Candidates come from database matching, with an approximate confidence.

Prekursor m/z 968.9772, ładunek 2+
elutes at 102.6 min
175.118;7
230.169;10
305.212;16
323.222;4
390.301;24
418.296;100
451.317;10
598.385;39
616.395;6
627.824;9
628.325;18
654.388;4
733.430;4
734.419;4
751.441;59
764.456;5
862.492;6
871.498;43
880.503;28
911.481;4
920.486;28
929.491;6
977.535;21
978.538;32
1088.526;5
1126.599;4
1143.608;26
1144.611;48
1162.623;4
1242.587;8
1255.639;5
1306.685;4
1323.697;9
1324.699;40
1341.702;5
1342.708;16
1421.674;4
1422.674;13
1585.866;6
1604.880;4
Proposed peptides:
1. (tmtpro)-LPT(ph)PS(ph)PEPPPSVVR [0.98]
PTMs: a TMTpro tag on the N-terminus, phosphorylation on T3 and phosphorylation on S5
Monoisotopic mass: 1935.9433 Da
Precursor error: -1.8 ppm
Share of listed intensity explained: 46%
Bond coverage: 5 of 13
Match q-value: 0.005
Explained peaks: y1 = 175.118, cleaved tag = 305.212, a1 = 390.301, b1 = 418.296, b3-98 = 598.385, y6 = 654.388, y7-18 = 733.430, y7-17 = 734.419, y7 = 751.441, y9 = 977.535, b7-98 = 1088.526, y11-98 = 1143.608, y13-98 = 1421.674

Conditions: Experimental condition: fraction: 5. Digestion protease: trypsin. Fragmentation technique: HCD.